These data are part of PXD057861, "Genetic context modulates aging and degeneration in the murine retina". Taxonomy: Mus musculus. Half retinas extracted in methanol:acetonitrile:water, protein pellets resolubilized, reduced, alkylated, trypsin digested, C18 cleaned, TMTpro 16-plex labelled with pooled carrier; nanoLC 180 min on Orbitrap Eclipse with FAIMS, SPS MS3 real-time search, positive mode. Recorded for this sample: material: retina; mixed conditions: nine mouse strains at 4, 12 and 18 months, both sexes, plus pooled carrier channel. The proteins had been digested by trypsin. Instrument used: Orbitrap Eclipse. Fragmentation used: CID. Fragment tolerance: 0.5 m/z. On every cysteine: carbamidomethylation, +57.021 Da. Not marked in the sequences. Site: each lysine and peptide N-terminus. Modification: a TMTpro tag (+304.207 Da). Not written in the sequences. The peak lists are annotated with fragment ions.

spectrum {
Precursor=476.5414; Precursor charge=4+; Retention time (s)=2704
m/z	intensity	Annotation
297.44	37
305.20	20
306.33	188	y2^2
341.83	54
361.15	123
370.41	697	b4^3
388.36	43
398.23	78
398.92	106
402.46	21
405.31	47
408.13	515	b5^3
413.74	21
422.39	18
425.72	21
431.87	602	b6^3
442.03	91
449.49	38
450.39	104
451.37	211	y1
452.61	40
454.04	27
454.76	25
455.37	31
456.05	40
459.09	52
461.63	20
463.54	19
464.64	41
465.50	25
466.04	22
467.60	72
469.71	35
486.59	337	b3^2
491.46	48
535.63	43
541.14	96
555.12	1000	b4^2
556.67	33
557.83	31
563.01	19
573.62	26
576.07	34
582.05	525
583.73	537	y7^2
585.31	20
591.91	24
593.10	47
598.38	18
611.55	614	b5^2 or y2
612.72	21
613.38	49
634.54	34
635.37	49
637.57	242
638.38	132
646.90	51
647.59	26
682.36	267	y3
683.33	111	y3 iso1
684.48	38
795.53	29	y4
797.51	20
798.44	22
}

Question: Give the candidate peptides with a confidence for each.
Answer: KAYHLACK
P(correct): 99%

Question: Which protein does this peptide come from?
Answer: Protein kinase C and casein kinase substrate in neurons protein 1 (Pacsin1, Q61644), residues 155 to 162.

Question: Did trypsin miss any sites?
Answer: Cleavage was missed after K1, for a total of 1.